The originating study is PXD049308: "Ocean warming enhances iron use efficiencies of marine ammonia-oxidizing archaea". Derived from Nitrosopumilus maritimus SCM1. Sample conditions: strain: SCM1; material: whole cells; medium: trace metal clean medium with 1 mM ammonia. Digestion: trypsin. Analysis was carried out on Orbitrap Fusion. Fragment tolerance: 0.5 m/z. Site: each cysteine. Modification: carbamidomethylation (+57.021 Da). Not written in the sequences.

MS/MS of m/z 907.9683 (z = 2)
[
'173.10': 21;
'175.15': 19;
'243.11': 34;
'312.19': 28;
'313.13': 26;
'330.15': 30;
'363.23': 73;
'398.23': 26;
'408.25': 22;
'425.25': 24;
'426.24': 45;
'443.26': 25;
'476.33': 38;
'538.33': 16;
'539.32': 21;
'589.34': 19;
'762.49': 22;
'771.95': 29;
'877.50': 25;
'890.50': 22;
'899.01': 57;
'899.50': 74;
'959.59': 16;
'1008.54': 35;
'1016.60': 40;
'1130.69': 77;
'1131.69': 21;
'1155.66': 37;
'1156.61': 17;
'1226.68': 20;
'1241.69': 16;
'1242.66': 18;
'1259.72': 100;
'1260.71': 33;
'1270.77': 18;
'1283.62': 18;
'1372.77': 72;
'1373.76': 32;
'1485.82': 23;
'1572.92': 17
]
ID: QNSLLENGNQQLLSEK
Reliability: confident
Modifications: none | Elemental formula: C75H127N23O29 | Precursor error: +2.8 ppm | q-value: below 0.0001 | Observed mass: 1813.922 Da
Peak labels: 243.11 is b2 | 312.19 is b3-H2O | 330.15 is b3 | 363.23 is y3 | 425.25 is b4-H2O | 426.24 is b4-NH3 | 443.26 is b4 | 476.33 is y4 | 538.33 is b5-H2O | 539.32 is b5-NH3 | 589.34 is y5 | 899.01 is parent-H2O²⁺ | 959.59 is y8 | 1016.60 is y9 | 1130.69 is y10 | 1131.69 is y10 13C | 1226.68 is b11 | 1241.69 is y11-H2O | 1242.66 is y11-NH3 | 1259.72 is y11 | 1260.71 is y11 13C | 1372.77 is y12 | 1373.76 is y12 13C | 1485.82 is y13 | 1572.92 is y14